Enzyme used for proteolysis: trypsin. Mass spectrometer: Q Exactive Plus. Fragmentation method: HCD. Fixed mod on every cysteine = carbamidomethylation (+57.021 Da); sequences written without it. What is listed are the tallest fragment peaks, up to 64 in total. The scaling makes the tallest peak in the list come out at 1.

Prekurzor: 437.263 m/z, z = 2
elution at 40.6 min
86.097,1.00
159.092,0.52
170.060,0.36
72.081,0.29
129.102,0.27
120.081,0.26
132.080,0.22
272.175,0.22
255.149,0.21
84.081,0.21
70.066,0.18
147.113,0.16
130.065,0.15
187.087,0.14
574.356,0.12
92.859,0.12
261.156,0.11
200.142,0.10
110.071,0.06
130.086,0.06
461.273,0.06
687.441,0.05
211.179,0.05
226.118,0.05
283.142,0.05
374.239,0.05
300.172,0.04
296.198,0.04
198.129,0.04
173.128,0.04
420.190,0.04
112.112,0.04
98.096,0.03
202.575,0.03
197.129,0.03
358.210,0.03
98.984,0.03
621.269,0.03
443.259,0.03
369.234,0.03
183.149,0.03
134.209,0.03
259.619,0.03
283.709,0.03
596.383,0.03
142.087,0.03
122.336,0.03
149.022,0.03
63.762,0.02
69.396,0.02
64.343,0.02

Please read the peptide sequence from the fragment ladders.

The 2+ precursor at m/z 437.263 corresponds to a neutral mass of 872.511 Da.

y ions read from the C-terminal end; the starting point is water plus a proton (19.018):
y1 147.113: +128.095 = K
y2 261.156: +114.043 = N
y3 374.239: +113.083 = L/I
y4 461.273: +87.034 = S
y5 574.356: +113.083 = L/I
y6 687.441: +113.085 = L/I
Going from the last y ion to the whole peptide (MH+): 186.08 = W

The matched peptide is WLLSLNK, calculated mass 872.512 Da. The masses do not tell L from I, so that choice is not read from the ladders.

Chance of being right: 99%
Matched peaks: 147.113 (y1+) | 261.156 (y2+) | 374.239 (y3+) | 461.273 (y4+) | 574.356 (y5+) | 687.441 (y6+) | 300.172 (b2+) | 129.102 (y1-H2O+) | 130.086 (y1-NH3+) | 443.259 (y4-H2O+) | 272.175 (a2+) | 84.081 (immonium K-NH3) | 86.097 (immonium L/I) | 159.092 (immonium W)